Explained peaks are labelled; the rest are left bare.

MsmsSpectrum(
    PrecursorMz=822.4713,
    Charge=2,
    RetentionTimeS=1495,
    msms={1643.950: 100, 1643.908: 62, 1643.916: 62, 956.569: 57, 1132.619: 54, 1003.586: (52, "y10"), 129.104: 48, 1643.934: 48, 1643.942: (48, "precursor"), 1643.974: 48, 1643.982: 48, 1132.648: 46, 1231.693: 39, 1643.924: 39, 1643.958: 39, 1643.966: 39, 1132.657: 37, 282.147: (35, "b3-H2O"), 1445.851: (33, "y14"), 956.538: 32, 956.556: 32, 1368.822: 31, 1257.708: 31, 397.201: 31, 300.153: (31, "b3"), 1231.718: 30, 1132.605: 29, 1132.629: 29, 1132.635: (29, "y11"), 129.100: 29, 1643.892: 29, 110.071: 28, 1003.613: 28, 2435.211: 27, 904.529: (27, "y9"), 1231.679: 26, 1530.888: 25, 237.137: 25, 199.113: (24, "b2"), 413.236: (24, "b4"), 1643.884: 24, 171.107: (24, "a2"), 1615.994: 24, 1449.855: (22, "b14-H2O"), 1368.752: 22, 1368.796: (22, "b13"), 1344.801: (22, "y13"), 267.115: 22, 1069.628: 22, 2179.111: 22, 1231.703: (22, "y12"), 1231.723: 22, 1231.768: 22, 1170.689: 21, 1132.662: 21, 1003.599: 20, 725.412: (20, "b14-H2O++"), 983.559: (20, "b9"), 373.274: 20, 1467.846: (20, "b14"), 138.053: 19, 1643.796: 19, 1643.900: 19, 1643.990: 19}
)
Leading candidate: TPTLVEVSRSLGKVGT (prob. 0.99)
Elemental formula: C71H126N20O24 | Explained intensity: 23% | Bond coverage: 9 of 15 | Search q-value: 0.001 | Protein's organism: Bos taurus | Order taken from the database: T1-P2, S8-R9, S10-K13, G15-T16

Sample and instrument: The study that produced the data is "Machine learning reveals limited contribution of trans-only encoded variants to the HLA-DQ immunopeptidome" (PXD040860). Sample species: Homo sapiens. Prep note: protease digestion skipped. Analysis was carried out on TripleTOF 5600.